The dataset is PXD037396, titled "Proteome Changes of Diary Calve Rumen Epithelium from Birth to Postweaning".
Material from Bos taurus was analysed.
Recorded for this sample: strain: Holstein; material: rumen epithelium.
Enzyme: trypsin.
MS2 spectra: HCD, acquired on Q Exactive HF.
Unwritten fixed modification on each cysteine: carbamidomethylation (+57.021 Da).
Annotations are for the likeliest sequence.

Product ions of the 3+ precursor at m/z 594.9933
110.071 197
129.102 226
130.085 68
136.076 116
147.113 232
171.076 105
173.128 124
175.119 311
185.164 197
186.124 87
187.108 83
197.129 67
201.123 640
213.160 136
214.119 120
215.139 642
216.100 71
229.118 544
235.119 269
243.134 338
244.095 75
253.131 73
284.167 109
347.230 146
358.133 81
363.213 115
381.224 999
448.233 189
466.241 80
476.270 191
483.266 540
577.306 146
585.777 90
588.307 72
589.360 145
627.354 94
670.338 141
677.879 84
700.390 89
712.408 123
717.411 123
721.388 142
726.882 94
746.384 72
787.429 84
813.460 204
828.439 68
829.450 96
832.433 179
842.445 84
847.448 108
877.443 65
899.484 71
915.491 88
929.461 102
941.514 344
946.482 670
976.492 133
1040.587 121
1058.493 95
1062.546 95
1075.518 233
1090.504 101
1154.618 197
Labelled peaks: y1 +R at 175.119, y4 +PPN at 483.266, y6 +TK at 712.408, y7 +T at 813.460, y8 +Q at 941.514, y9 +V at 1040.587, y10 +N at 1154.618, y11²⁺ +V at 627.354, y12²⁺ +T at 677.879, y13²⁺ +S at 721.388, b2 +VE at 229.118, b8 at 842.445, y4-NH3 at 466.241, a2 at 201.123
ID: VELSTVNVQTTKPPNR, firm
Modified residues: none
Intensity explained: 30%
Backbone bonds with an ion: 11 of 15
Measured neutral mass: 1781.958 Da
Stretches of unproven order: V1-E2, T11-K12, P13-N15